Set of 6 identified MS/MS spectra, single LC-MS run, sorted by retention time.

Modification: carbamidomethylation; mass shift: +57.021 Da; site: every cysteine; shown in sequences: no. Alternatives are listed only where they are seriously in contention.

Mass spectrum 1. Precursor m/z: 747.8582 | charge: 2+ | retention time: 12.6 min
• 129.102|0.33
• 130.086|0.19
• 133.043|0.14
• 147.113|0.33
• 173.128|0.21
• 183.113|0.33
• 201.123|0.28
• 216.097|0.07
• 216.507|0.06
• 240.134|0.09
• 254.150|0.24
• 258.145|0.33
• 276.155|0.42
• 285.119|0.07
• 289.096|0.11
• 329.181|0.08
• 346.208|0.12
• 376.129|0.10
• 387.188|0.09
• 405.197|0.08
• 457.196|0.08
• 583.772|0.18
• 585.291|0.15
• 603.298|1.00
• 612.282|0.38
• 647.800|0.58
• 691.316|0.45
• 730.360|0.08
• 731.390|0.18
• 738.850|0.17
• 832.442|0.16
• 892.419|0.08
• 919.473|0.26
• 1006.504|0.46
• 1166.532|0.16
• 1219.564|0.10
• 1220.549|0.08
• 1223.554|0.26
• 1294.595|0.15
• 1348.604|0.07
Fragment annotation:
129.102  y1-H2O
130.086  y1-NH3
133.043  immonium C(cam)
147.113  y1
173.128  a2
183.113  b2-H2O
201.123  b2
216.097  internal SAG
254.150  b3-H2O
258.145  y2-H2O
276.155  y2
289.096  internal AGC
329.181  b4
376.129  internal SAGC
387.188  y3-H2O
405.197  y3
457.196  internal PTEE
583.772  y10++
585.291  y5-H2O
603.298  y5
612.282  y11++
647.800  y12++
691.316  y13++
731.390  y6
738.850  parent-H2O++
832.442  y7
892.419  b9
919.473  y8
1006.504  y9
1166.532  y10
1219.564  b12
1223.554  y11
1294.595  y12
1348.604  b13
Putative peptide: LSAGCSSTKPTEEK (near certain, 99%)
Molecular formula: C60H103N17O25S
Calculated mass: 1493.7032 Da
Precursor mass error: -0.9 ppm

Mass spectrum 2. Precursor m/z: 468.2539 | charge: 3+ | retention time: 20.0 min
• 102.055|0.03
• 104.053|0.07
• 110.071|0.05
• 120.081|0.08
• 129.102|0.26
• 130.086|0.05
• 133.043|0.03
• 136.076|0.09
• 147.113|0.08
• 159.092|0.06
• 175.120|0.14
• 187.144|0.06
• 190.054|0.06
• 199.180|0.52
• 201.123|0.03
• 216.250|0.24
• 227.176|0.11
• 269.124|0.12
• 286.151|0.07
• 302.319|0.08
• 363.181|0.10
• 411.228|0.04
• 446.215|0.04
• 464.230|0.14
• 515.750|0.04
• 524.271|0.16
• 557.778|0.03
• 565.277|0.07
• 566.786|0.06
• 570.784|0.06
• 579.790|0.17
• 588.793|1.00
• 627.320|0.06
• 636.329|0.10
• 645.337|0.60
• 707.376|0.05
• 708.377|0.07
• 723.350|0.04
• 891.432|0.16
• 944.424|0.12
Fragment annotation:
102.055  immonium E
104.053  immonium M
175.120  y1
199.180  a2
227.176  b2
286.151  internal ER
363.181  y3
411.228  b8-NH3++
446.215  y9++
464.230  y4
524.271  y10++
565.277  y5
579.790  y11-H2O++
588.793  y11++
636.329  y12-H2O++
645.337  y12++
723.350  y7
891.432  y9
Putative peptide: LIERPAGTTTMGR (near certain, 99%)
Molecular formula: C58H103N19O19S
Calculated mass: 1401.7398 Da
Precursor mass error: +0.0 ppm

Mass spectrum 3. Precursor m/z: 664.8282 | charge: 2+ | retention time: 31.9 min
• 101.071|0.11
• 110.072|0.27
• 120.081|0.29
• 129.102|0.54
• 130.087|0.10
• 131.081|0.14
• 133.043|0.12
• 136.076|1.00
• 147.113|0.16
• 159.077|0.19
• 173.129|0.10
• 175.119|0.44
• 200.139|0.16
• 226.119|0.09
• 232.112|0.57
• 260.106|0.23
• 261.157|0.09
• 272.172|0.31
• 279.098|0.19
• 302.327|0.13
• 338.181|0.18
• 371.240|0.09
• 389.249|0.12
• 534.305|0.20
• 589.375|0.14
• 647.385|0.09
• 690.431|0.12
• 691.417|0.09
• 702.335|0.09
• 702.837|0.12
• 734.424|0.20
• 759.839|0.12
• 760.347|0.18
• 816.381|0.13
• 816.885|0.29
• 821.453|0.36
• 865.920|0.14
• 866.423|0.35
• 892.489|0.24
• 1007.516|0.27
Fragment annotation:
131.081  a2
136.076  immonium Y
159.077  b2
175.119  y1
272.172  y2
279.098  internal YD
371.240  y3
534.305  y4
647.385  y5
734.424  y6
821.453  y7
892.489  y8
1007.516  y9
Putative peptide: SAYDASSIYVPR (near certain, 99%)
Molecular formula: C59H89N15O20
Calculated mass: 1327.6408 Da
Precursor mass error: +0.8 ppm

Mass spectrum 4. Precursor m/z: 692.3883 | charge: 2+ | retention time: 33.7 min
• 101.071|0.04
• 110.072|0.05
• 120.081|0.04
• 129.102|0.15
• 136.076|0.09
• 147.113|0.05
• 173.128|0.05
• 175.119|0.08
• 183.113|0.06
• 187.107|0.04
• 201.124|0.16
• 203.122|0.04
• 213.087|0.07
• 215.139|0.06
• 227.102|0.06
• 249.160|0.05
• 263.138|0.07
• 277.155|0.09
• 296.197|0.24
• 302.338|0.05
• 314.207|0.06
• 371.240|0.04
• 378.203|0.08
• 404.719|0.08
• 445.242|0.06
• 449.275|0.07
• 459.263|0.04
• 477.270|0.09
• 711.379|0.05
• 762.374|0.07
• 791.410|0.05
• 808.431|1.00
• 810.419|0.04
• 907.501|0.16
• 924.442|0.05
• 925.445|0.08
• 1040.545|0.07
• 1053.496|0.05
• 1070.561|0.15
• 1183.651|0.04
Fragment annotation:
136.076  immonium Y
173.128  a2
175.119  y1
183.113  b2-H2O
201.124  b2
215.139  internal TI
227.102  internal EP
249.160  internal IY-CO
263.138  internal YV
277.155  internal IY
296.197  b3-H2O
314.207  b3
371.240  y3
378.203  internal TIY
404.719  y7++
449.275  a4
459.263  b4-H2O
477.270  b4
711.379  y6
791.410  y7-NH3
808.431  y7
907.501  y8
1070.561  y9
1183.651  y10
Putative peptide: VTIYVPPNEPVR (near certain, 99%)
Molecular formula: C64H102N16O18
Calculated mass: 1382.7558 Da
Precursor mass error: +4.5 ppm

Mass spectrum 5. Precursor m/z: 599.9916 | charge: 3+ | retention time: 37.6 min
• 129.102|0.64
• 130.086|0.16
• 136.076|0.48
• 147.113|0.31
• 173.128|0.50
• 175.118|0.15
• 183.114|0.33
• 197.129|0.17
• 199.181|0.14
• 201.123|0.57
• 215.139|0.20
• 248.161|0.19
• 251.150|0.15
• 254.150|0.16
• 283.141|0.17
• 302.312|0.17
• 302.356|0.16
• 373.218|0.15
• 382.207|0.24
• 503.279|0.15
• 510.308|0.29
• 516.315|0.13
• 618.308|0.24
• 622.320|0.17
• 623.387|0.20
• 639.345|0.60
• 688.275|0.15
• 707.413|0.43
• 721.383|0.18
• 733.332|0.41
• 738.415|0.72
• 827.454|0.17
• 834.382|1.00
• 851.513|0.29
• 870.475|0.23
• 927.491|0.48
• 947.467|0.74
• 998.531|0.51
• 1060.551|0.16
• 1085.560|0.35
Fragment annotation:
129.102  y1-H2O
130.086  y1-NH3
147.113  y1
197.129  internal IT-H2O
201.123  a2
215.139  internal IT
254.150  b5-H2O++
283.141  internal PAN
382.207  internal PANV
503.279  y4
618.308  y5
622.320  b6-NH3
639.345  b6
721.383  y13++
733.332  y6
738.415  b7
834.382  y7
947.467  y8
1060.551  y9
Putative peptide: DIKPANVLITDDDQLK (near certain, 99%)
Molecular formula: C78H132N20O28
Calculated mass: 1796.9520 Da
Precursor mass error: +0.5 ppm

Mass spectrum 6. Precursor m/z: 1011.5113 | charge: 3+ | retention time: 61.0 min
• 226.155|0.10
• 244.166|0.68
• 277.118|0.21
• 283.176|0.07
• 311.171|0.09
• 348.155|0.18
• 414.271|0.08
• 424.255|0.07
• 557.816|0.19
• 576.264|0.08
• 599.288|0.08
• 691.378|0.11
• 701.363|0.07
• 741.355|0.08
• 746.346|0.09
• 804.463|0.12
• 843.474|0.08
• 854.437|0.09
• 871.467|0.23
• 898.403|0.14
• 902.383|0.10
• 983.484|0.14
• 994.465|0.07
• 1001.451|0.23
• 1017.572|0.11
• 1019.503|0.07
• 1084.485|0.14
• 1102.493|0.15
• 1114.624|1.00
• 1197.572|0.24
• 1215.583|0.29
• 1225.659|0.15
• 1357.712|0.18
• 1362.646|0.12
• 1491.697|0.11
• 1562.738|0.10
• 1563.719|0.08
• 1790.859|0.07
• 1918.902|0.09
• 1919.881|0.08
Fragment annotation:
226.155  y2-H2O
244.166  y2
277.118  internal FE
311.171  internal PGGV
348.155  internal FEA
414.271  y4
424.255  internal PGGVL
557.816  y11++
599.288  b11-H2O++
691.378  y6
746.346  b13++
804.463  y7
902.383  b8
1001.451  b9
1017.572  y10
1084.485  b10-H2O
1102.493  b10
1114.624  y11
1197.572  b11-H2O
1215.583  b11
1225.659  y12-NH3
1357.712  y13
1362.646  b12
1491.697  b13
1562.738  b14
1918.902  b17
Putative peptide: ECALAGHYVTIFEALDQPGGVLNYGIPK (near certain, 99%)
Molecular formula: C138H210N34O41S
Calculated mass: 3031.5113 Da
Precursor mass error: +0.2 ppm

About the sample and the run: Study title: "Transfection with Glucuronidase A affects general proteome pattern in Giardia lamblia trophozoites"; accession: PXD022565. Taxonomy: Giardia duodenalis assemblage B. Sample details: strain: WBC6; material: trophozoites; genotype: wild type (untransfected); medium: modified TYI-S-33. Digestion enzyme: trypsin. Instrument and fragmentation method: Q Exactive HF, HCD.